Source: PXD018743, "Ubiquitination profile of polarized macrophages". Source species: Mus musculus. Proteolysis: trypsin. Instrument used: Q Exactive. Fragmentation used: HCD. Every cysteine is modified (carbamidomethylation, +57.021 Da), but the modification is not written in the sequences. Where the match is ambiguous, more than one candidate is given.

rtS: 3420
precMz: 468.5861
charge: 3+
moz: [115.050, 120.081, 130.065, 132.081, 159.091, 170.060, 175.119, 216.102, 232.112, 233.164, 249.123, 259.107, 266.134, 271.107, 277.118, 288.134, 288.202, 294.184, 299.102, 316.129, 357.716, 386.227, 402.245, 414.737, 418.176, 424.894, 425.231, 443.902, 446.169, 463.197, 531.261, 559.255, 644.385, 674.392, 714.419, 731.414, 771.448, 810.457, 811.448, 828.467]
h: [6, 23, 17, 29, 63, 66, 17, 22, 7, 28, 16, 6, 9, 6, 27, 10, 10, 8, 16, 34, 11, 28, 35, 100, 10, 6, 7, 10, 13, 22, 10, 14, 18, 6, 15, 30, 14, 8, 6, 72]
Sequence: WEFIPSK[+114.0429]NLR - near certain
PTMs: a diglycine remnant of ubiquitin on K7
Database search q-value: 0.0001
Source protein: V-type proton ATPase catalytic subunit A (Atp6v1a, P50516)
Precursor neutral mass: 1402.736 Da
Order taken from the database: W1-E2
Labelled peaks:
120.081,F immonium
159.091,W immonium
175.119,y1
249.123,internal EF-CO
259.107,internal EF-H2O
277.118,internal EF
288.134,a2
288.202,y2
316.129,b2
402.245,y3
414.737,y6++
463.197,b3
644.385,y4
731.414,y5
810.457,y6-H2O
811.448,y6-NH3
828.467,y6